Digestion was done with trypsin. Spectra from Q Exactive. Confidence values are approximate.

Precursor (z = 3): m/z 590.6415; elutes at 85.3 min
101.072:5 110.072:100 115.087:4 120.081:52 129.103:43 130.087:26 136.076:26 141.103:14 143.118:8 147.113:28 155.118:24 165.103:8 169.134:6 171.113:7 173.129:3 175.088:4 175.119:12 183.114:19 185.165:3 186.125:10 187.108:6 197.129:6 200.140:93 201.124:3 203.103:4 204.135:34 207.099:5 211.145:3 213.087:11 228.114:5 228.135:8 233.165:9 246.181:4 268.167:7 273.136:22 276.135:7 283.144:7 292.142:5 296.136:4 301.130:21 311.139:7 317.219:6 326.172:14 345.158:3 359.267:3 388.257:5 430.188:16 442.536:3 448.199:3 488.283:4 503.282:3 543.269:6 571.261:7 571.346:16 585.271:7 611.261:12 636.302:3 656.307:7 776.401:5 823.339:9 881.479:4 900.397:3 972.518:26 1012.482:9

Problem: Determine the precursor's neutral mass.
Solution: Neutral mass = 3 × (m/z − 1.00728) = 1768.903 Da.

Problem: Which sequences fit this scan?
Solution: NIFQSAHPVAMADAIGK
Est. probability: 99%

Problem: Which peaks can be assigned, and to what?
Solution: y1 (147.11) | y2 (204.14) | y3 (317.22) | y4 (388.26) | y5 (503.28) | y8 (776.40) | y10 (972.52) | b2 (228.14) | y1-H2O (129.10) | y1-NH3 (130.09) | y2-H2O (186.13) | y2-NH3 (187.11) | a2 (200.14) | internal VA-CO (143.12) | internal PV-CO (169.13) | internal VA (171.11) | internal PV (197.13) | internal PVA (268.17) | internal FQ (276.14) | internal SAH (296.14) | internal PVAMAD (585.27) | imm. Q (101.07) | imm. H (110.07) | imm. F (120.08)

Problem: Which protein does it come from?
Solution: Autoinducer 2 aldolase (HMPREF9195_00530, A0AA87NNM2, Treponema medium), residues 256 to 272.